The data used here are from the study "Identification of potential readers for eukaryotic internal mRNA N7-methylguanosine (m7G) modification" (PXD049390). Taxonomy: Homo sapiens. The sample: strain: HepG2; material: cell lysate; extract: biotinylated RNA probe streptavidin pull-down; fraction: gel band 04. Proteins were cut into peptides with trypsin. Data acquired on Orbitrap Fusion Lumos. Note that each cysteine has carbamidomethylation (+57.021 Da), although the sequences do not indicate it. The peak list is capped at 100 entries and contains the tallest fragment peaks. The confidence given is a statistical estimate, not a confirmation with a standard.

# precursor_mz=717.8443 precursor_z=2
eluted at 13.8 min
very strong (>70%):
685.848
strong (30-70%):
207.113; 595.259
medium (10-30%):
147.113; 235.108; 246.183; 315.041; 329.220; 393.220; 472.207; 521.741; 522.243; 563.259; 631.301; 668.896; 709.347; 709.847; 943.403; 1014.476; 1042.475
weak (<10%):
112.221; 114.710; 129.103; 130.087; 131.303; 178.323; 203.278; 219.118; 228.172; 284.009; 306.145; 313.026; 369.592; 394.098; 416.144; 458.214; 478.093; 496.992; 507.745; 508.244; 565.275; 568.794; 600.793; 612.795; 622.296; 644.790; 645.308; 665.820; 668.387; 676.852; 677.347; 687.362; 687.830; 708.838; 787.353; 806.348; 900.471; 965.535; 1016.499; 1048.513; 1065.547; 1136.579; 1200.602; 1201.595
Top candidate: SFANDDRHVM(ox)VK, confident, 98%
Modified residues: oxidation on M10
Formula: C60H95N19O20S
Calculated monoisotopic mass: 1433.6721 Da
Matched intensity: 65%
Backbone bonds with an ion: 9 of 11
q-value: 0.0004
Source protein: Spermatid perinuclear RNA-binding protein (STRBP, Q96SI9)
Position in protein: 6-17
Species: Homo sapiens
Fragment annotation: {"y1-H2O": 129.10, "y1-NH3": 130.09, "y1": 147.11, "a2": 207.11, "y2-H2O": 228.17, "b2": 235.11, "y2": 246.18, "b3": 306.15, "y3-CH4SO": 329.22, "y3": 393.22, "ANDD internal": 416.14, "b8(2+)": 472.21, "y8(2+)": 508.24, "b9(2+)": 521.74, "b9(2+) M+1": 522.24, "y9(2+)": 565.28, "y10-CH4SO(2+)": 568.79, "b10(2+)": 595.26, "y10(2+)": 600.79, "b11(2+)": 644.79, "y11-NH3(2+)": 665.82, "precursor-CH4SO(2+)": 685.85, "precursor-H2O(2+)": 708.84, "b7": 806.35, "y7": 900.47, "b8": 943.40, "a9": 1014.48, "b9": 1042.48, "y9-CH4SO": 1065.55, "y10-CH4SO": 1136.58, "y10": 1200.60}